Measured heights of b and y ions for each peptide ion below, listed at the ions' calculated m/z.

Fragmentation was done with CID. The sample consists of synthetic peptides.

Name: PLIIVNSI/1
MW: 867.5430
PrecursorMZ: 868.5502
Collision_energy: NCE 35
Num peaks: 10
324.228 38 b3
333.177 3 y3
432.245 3 y4
437.312 71 b4
536.381 100 b5
545.329 22 y5
650.424 65 b6
658.413 9 y6
737.456 72 b7
771.497 3 y7

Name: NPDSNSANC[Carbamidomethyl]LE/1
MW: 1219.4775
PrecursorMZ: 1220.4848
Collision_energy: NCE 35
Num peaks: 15
414.162 4 b4
421.175 3 y3
528.205 7 b5
535.218 6 y4
606.255 3 y5
615.237 13 b6
686.274 18 b7
693.287 11 y6
800.317 20 b8
807.330 11 y7
894.362 49 y8
960.348 32 b9
1009.389 14 y9
1073.432 97 b10
1106.442 100 y10

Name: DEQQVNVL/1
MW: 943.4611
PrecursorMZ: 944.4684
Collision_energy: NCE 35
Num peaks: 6
501.194 4 b4
572.340 2 y5
600.262 16 b5
700.399 2 y6
714.305 7 b6
813.374 100 b7

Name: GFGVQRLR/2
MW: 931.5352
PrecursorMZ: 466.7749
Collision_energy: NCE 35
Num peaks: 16
175.119 85 y1
205.097 36 b2
262.119 65 b3
286.685 7 y4(2+)
288.203 38 y2
336.219 15 y5(2+)
361.187 13 b4
364.730 65 y6(2+)
438.264 25 y7(2+)
444.304 24 y3
489.246 2 b5
572.363 31 y4
645.347 67 b6
671.431 4 y5
728.453 20 y6
758.431 100 b7

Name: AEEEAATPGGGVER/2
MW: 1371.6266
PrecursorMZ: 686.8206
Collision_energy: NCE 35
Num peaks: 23
201.087 1 b2
304.162 1 y2
330.130 4 b3
459.172 5 b4
460.251 3 y4
517.273 3 y5
522.259 1 y11(2+)
530.209 12 b5
574.294 3 y6
586.781 10 y12(2+)
601.246 28 b6
651.302 4 y13(2+)
671.347 100 y7
702.294 33 b7
772.395 41 y8
799.347 1 b8
843.432 26 y9
856.368 2 b9
913.390 2 b10
914.469 10 y10
1043.512 3 y11
1069.480 2 b12
1198.522 2 b13

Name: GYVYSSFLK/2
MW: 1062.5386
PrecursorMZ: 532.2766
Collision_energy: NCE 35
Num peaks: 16
221.092 31 b2
247.652 2 y4(2+)
260.197 2 y2
320.160 34 b3
407.265 3 y3
422.234 25 y7(2+)
483.224 12 b4
494.297 14 y4
503.766 23 y8(2+)
570.256 5 b5
581.329 25 y5
657.288 3 b6
744.393 100 y6
804.356 2 b7
843.461 60 y7
917.440 10 b8

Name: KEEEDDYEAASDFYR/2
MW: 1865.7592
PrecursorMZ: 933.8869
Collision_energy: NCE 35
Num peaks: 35
338.182 5 y2
387.187 4 b3
479.717 4 y8(2+)
485.251 55 y3
516.230 6 b4
561.249 1 y9(2+)
590.736 2 b10(2+)
600.278 16 y4
618.762 2 y10(2+)
631.257 30 b5
634.252 4 b11(2+)
676.276 2 y11(2+)
687.310 44 y5
740.797 4 y12(2+)
746.284 57 b6
758.347 53 y6
805.318 2 y13(2+)
829.384 76 y7
846.831 3 b14(2+)
869.839 7 y14(2+)
909.347 15 b7
958.427 47 y8
1038.390 25 b8
1109.427 19 b9
1121.490 100 y9
1180.464 18 b10
1236.517 65 y10
1267.496 7 b11
1351.544 35 y11
1382.523 38 b12
1480.586 15 y12
1529.591 4 b13
1609.629 23 y13
1692.655 5 b14
1738.672 14 y14

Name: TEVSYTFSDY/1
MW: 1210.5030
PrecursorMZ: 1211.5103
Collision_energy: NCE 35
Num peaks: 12
384.140 4 y3
417.198 5 b4
531.209 7 y4
580.261 15 b5
632.256 34 y5
681.309 18 b6
795.320 22 y6
828.377 28 b7
882.352 29 y7
915.409 17 b8
981.420 21 y8
1030.436 100 b9

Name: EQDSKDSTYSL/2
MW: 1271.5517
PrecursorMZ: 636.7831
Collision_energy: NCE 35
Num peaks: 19
219.134 100 y2
258.108 7 b2
382.197 27 y3
446.188 13 b8(2+)
483.245 7 y4
527.720 10 b9(2+)
570.277 33 y5
571.236 40 b10(2+)
572.262 7 y10(2+)
588.262 7 b5
685.304 23 y6
703.289 7 b6
790.321 3 b7
813.399 20 y7
891.369 17 b8
900.431 13 y8
1015.458 33 y9
1054.432 37 b9
1141.464 3 b10

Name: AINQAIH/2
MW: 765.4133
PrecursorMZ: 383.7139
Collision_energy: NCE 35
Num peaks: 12
156.077 3 y1
185.128 28 b2
269.161 3 y2
291.653 17 y5(2+)
299.171 4 b3
340.198 6 y3
348.195 5 y6(2+)
427.230 3 b4
468.257 6 y4
498.267 2 b5
582.299 100 y5
611.351 2 b6